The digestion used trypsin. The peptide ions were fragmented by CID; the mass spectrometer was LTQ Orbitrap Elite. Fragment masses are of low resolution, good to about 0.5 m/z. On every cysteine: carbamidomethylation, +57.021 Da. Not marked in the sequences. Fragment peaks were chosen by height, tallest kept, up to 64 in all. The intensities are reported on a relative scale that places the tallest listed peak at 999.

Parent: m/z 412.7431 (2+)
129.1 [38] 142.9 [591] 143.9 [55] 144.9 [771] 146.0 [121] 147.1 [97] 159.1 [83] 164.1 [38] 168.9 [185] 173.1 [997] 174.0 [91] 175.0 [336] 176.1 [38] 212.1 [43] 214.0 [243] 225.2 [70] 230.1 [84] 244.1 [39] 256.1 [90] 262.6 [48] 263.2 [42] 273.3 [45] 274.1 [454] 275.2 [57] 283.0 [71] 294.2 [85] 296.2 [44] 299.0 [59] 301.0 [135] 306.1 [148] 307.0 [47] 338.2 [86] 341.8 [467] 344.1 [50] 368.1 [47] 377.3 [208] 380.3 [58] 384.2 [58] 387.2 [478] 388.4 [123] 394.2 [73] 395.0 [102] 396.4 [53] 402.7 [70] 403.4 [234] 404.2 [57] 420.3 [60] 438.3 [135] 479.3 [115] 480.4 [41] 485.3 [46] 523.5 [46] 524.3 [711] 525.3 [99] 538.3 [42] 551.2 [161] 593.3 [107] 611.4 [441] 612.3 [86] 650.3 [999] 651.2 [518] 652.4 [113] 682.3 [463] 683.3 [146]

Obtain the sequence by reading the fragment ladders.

Precursor at m/z 412.7431 and 2+, hence neutral mass 823.472 Da.

Reading the y ions from the C-terminus, with water plus a proton (19.018) as the start:
y1 175.0: +156.0 = R
y2 274.1: +99.1 = V
y3 387.2: +113.1 = L/I
y4 524.3: +137.1 = H
y5 611.4: +87.1 = S
y6 682.3: +70.9 = A
Step from the last y ion to MH+: 142.2 = possibly A + A

Stepping through the b ions from the N-terminus, beginning from a proton (1.007):
b2 142.9: +141.9 = possibly A + A
b3 214.0: +71.1 = A
b4 301.0: +87.0 = S
b6 551.2: +250.2 = a gap that could be H + L/I, or S + Y
b7 650.3: +99.1 = V
End of the b ladder to MH+ - H2O: 156.2 = R

Result: [141.9 Da]ASHLVR, incomplete where a mass is shown. L = Leu or Ile.

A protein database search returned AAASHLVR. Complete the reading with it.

- AA: calculated 142.074, observed 141.9
Total: 823.466 Da calculated, 823.472 Da from the precursor.

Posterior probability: 0.99
Fragment annotation: y1 at 175.0 | y2 at 274.1 | y3 at 387.2 | y4 at 524.3 | y4^2 at 262.6 | y5 at 611.4 | y5^2 at 306.1 | y6 at 682.3 | y6^2 at 341.8 | y7^2 at 377.3 | b2 at 142.9 | b3 at 214.0 | b4 at 301.0 | b6 at 551.2 | b7 at 650.3 | y2-H2O at 256.1 | y5-H2O at 593.3 | b4-H2O at 283.0 | y3 iso1 at 388.4 | y4 iso1 at 525.3 | y5 iso1 at 612.3 | b7 iso1 at 651.2 | y6 iso1 at 683.3